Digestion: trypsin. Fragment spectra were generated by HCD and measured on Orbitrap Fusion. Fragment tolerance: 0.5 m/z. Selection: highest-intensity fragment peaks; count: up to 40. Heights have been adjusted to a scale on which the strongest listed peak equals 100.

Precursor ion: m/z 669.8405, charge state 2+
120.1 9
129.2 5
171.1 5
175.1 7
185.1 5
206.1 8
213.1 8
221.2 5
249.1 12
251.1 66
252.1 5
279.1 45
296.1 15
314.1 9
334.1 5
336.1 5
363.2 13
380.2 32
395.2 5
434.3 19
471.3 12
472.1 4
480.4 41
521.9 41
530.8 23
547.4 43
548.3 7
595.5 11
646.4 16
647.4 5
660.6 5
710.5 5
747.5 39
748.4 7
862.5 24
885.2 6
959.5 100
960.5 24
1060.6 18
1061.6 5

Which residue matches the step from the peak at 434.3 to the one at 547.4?
Taking the difference yields 113.1, in agreement with leucine or isoleucine (L/I), residue mass 113.1.

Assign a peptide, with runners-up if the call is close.
1. MFTPDTVLASTR	near certain

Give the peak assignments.
mz,ion
959.5,y9
251.1,a2
279.1,b2
547.4,y5
480.4,y9 2+
521.9,y10-H2O 2+
747.5,y7
380.2,b3
960.5,y9 13C
862.5,y8
530.8,y10 2+
434.3,y4
1060.6,y10
646.4,y6
363.2,y3
471.3,y9-H2O 2+
595.5,y11-H2O 2+
120.1,Imm-F
748.4,y7 13C
175.1,y1
548.3,y5 13C
1061.6,y10 13C
647.4,y6 13C